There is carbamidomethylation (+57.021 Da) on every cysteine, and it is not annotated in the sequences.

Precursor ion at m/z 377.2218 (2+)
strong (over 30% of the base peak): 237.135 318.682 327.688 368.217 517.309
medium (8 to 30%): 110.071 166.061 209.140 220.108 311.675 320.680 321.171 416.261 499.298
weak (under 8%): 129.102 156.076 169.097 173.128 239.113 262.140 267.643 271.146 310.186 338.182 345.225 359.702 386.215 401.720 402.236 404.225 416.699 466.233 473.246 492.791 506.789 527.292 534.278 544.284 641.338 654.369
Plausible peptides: {"VHTAGRL": 0.99}
Mods: none | Calculated monoisotopic mass: 752.4293 Da | Cleavages seen: 5 of 6 | Observed mass: 752.429 Da | Residues the ladder does not order: G5-R6
Fragment matches: 110.071 = imm. H | 209.140 = a2 | 237.135 = b2 | 239.113 = internal HT | 310.186 = a3 | 311.675 = b6^2 | 318.682 = y6-H2O^2 | 327.688 = y6^2 | 338.182 = b3 | 345.225 = y3 | 368.217 = prec-H2O^2 | 386.215 = internal TAGR | 416.261 = y4 | 499.298 = y5-H2O | 517.309 = y5 | 654.369 = y6

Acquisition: These are HCD spectra. These are synthetic peptides, not a digest.